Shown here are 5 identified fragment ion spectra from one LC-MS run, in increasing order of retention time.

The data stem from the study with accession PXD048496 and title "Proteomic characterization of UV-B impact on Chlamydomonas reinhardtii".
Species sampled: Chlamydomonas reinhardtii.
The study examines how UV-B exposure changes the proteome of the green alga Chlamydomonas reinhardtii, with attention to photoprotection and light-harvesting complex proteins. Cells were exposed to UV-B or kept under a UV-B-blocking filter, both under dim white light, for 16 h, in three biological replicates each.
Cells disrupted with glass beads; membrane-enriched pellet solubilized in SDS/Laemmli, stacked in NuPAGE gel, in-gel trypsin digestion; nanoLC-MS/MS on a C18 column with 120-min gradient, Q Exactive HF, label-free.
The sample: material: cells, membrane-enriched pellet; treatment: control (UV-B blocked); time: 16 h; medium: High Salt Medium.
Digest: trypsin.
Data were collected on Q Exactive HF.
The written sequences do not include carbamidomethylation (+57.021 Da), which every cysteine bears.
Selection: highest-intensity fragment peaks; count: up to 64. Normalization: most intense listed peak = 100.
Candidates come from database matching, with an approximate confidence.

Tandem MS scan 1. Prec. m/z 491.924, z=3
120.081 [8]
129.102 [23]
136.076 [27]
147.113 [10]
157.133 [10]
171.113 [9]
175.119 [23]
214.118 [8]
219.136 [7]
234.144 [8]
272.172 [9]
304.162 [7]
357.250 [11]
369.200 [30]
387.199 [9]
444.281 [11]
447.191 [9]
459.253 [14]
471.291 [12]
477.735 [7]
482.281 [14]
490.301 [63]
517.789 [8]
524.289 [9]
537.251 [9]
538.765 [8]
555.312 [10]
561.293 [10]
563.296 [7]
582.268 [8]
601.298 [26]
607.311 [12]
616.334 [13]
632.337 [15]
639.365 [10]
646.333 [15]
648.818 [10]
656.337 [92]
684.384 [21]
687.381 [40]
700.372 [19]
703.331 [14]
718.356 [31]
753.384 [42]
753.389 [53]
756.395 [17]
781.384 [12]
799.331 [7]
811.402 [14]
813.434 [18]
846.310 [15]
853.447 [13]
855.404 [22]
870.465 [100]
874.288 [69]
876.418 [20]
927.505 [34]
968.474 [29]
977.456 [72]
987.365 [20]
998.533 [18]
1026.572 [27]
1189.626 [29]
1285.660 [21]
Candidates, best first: {"ALVNVTDEAEKER": "90%"}
Backbone bonds with an ion: 5 of 12
Fragment annotation: {"175.119": "y1", "304.162": "y2", "632.337": "y5", "977.456": "y8", "538.765": "y9^2", "157.133": "a2"}

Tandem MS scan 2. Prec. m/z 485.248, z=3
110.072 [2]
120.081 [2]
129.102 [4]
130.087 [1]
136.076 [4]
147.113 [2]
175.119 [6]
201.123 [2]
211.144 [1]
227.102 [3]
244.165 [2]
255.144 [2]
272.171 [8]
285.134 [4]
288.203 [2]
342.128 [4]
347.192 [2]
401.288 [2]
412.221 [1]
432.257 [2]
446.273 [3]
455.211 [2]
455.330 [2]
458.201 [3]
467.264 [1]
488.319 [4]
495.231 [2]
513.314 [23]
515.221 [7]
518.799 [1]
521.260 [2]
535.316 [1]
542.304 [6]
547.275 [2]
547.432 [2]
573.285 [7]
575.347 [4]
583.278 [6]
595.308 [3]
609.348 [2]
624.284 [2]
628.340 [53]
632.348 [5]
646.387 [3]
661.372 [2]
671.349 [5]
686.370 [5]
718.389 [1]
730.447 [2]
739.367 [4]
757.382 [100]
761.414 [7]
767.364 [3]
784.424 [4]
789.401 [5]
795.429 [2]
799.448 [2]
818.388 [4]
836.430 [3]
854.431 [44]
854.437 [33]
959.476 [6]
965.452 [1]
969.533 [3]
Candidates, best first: {"GNYTEKDASSLIR": "90%"}
Backbone bonds with an ion: 7 of 12
Fragment annotation: {"175.119": "y1", "288.203": "y2", "401.288": "y3", "488.319": "y4", "575.347": "y5", "646.387": "y6", "761.414": "y7", "136.076": "Imm-Y"}

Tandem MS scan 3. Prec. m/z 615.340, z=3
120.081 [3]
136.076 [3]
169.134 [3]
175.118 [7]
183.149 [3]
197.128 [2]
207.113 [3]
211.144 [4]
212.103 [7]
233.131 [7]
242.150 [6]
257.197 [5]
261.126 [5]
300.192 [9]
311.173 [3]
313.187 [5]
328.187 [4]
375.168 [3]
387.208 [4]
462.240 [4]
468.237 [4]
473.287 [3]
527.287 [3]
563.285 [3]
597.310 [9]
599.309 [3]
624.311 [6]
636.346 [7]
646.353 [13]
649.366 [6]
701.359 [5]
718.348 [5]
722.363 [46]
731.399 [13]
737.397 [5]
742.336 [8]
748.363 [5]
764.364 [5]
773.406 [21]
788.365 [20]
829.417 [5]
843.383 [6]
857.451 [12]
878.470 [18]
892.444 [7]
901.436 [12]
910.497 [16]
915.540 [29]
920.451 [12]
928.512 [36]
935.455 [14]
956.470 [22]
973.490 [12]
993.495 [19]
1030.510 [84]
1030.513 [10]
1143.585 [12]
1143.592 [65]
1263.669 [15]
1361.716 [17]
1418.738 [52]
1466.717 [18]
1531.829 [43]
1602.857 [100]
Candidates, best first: {"LQALGPYADLRPSTVSR": "90%"}
Backbone bonds with an ion: 7 of 16
Fragment annotation: {"175.118": "y1", "646.353": "y6", "915.540": "y8", "1361.716": "y12", "1418.738": "y13", "1531.829": "y14", "1602.857": "y15", "242.150": "b2", "313.187": "b3", "701.359": "y13-NH3^2", "857.451": "y16-NH3^2", "136.076": "Imm-Y"}
Probable co-eluting peptide: M[+15.9949]LNPNIIGAEHYNIAR, charge 3, m/z 614.65; its peaks: b2 261.126, b3 375.168, y5 636.346, y6 773.406, y8 973.490, y9 1030.510, y10 1143.592

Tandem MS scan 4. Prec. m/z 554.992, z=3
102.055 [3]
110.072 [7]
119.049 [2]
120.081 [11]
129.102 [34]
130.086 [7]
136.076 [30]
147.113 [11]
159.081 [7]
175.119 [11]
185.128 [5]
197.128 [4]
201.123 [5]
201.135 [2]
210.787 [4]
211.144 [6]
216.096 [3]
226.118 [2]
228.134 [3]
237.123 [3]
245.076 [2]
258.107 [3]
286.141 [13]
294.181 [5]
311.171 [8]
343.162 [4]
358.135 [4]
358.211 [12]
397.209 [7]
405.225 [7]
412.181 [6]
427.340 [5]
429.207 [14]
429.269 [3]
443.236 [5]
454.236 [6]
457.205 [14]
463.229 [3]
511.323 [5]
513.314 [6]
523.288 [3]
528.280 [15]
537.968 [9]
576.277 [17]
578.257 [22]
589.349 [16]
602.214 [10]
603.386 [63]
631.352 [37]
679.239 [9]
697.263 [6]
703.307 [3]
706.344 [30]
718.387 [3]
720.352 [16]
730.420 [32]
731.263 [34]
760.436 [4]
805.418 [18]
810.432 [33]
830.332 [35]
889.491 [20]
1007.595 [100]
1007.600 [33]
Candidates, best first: {"LKGLDEPGLHPLFVK": "85%", "something unlisted": "15%"}
Backbone bonds with an ion: 5 of 14
Fragment annotation: {"147.113": "y1", "197.128": "y3^2", "603.386": "y5", "1007.600": "y9", "810.432": "b8", "129.102": "y1-H2O", "130.086": "y1-NH3", "397.209": "b8-NH3^2", "286.141": "internal GLD", "358.211": "internal PLF", "405.225": "internal PGLH", "102.055": "Imm-E", "110.072": "Imm-H", "120.081": "Imm-F"}

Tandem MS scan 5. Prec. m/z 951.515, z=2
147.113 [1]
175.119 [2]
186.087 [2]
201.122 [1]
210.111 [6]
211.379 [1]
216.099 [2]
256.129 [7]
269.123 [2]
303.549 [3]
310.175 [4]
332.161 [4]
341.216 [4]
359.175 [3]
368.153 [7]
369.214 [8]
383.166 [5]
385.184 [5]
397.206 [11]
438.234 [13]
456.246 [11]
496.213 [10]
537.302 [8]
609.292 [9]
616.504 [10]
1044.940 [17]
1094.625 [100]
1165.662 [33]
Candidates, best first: {"[-17.0265]-QQQQLQAPSVGPAAAAVVR": "90%"}
Backbone bonds with an ion: 6 of 18
Fragment annotation: {"175.119": "y1", "1094.625": "y12", "1165.662": "y13", "368.153": "b3", "496.213": "b4", "609.292": "b5", "256.129": "internal APS", "341.216": "internal AAVV", "385.184": "internal QQQ", "438.234": "internal PSVGP"}